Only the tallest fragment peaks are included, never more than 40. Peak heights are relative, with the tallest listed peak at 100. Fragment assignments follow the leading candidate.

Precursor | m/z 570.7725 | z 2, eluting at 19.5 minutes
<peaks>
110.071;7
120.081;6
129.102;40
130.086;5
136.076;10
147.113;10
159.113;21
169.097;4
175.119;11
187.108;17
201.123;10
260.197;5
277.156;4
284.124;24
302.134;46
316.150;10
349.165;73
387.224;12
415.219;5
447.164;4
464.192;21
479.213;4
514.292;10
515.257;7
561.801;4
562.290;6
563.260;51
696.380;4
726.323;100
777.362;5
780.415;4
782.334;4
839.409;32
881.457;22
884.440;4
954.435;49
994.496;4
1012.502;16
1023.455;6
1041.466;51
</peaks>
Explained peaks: 175.119 is y1 +R; 349.165 is y2 +C[+71.0371]; 464.192 is y3 +D; 563.260 is y4 +V; 726.323 is y5 +Y; 839.409 is y6 +L; 954.435 is y7 +D; 1041.466 is y8 +S; 187.108 is b2 +VS; 302.134 is b3 +D; 415.219 is b4 +L; 447.164 is y3-17; 1023.455 is y8-18; 169.097 is b2-18; 284.124 is b3-18; 159.113 is a2; 387.224 is a4; 277.156 is int(LY); 316.150 is int(SDL); 479.213 is int(SDLY); 136.076 is immonium Y
Ranking: {"VSDLYVDC[+71.0371]R": "90%"}
Modifications: propionamide on C8; Elemental formula: C48H77N13O17S; Precursor error: +2.0 ppm; Backbone bonds with an ion: 8 of 8; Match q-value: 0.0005; From protein: Orotate phosphoribosyltransferase (pyrE, B2UPP1); Location: 29-37; Protein's organism: Akkermansia muciniphila; Neutral mass: 1139.530 Da

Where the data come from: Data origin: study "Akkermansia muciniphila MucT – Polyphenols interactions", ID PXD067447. Source species: Akkermansia muciniphila ATCC BAA-835. Conditions of this sample: strain: MucT (ATCC BAA-835); material: cells; medium: basal medium; treatment: vehicle control; time: 21 h. Protease: trypsin. Peptides were fragmented with HCD and the spectra were recorded on Orbitrap Exploris 480.